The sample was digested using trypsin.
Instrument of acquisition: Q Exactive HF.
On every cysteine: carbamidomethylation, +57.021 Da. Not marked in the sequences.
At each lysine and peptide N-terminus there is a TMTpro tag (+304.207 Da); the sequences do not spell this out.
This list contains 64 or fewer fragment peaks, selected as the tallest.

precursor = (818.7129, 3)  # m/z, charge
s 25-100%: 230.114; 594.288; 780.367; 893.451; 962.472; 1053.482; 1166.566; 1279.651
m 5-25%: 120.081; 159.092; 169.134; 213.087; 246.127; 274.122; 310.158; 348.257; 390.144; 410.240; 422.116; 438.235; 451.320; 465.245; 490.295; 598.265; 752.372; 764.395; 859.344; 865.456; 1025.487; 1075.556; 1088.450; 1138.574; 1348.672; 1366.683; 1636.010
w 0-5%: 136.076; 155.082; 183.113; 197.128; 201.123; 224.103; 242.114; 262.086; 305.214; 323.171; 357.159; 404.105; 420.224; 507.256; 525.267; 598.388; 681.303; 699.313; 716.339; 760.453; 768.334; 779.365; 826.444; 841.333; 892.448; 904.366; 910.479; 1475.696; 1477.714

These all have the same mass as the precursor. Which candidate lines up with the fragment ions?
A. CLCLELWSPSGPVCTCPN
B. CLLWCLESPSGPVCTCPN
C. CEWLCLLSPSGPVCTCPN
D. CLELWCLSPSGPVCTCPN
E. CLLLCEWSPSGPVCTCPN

Answer: C

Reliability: 99%
Peak labels: 230.11 is y2, 390.14 is y3, 904.37 is y8, 1088.45 is y10, 465.25 is b1, 594.29 is b2, 780.37 is b3, 893.45 is b4, 1053.48 is b5, 1166.57 is b6, 1279.65 is b7, 1366.68 is b8, 213.09 is y2-NH3, 1348.67 is b8-H2O, 752.37 is a3, 865.46 is a4, 1025.49 is a5, 1138.57 is a6, 155.08 is GP internal, 169.13 is PV-CO internal, 183.11 is LS-H2O internal, 197.13 is PV internal, 201.12 is LS internal, 224.10 is PSG-H2O internal, 242.11 is PSG internal, 246.13 is LC-CO internal, 262.09 is CT internal, 274.12 is LC internal, 357.16 is PVC internal, 404.11 is CTC-H2O internal, 422.12 is CTC internal, 438.24 is PSGPV internal, 598.27 is PSGPVC internal, 159.09 is Imm-W, 305.21 is tag ion